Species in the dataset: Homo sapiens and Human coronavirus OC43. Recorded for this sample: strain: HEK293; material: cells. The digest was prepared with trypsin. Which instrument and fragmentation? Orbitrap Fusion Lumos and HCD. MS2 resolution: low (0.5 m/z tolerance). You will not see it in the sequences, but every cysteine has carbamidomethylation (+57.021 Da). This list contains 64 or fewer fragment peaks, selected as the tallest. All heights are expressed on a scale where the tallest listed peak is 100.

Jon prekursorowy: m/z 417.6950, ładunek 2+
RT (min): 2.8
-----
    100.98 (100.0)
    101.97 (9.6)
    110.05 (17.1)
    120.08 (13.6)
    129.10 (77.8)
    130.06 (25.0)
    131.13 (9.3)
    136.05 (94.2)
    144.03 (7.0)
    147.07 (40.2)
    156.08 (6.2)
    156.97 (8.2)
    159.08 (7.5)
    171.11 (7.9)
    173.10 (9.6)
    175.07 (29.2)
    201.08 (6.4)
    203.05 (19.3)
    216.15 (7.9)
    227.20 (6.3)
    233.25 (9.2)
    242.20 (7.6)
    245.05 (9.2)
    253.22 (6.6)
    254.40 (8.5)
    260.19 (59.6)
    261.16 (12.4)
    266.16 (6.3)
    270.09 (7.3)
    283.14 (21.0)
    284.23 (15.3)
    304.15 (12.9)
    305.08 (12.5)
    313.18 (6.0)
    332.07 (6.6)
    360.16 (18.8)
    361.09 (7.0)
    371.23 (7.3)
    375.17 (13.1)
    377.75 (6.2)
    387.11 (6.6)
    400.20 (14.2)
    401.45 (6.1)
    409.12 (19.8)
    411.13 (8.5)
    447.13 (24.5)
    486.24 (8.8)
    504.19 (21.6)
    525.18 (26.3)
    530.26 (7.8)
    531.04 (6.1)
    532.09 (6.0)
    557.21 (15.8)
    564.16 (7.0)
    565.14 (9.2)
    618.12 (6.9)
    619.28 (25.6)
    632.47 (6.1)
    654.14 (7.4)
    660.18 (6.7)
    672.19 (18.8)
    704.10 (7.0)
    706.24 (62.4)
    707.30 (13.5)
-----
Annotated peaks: a2 at 100.98 | b2 or y1-H2O at 129.10 | y1 at 147.07 | b3 at 216.15 | y2-H2O at 242.20 | y2 at 260.19 | b4-H2O at 313.18 | y3 at 375.17 | y4-H2O at 486.24 | y4 at 504.19 | b6-H2O at 557.21 | y5 at 619.28 | y6 at 706.24 | y6+i at 707.30
Interpretation: GASDEDLK - 98%
PTMs: none
Elemental formula: C33H55N9O16
Monoisotopic mass: 833.3767 Da
Precursor mass error: -1.5 ppm
Matched intensity: 42%
Backbone bonds with an ion: 6 of 7
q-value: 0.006
Measured neutral mass: 833.375 Da
Order not shown by the fragments: G1-A2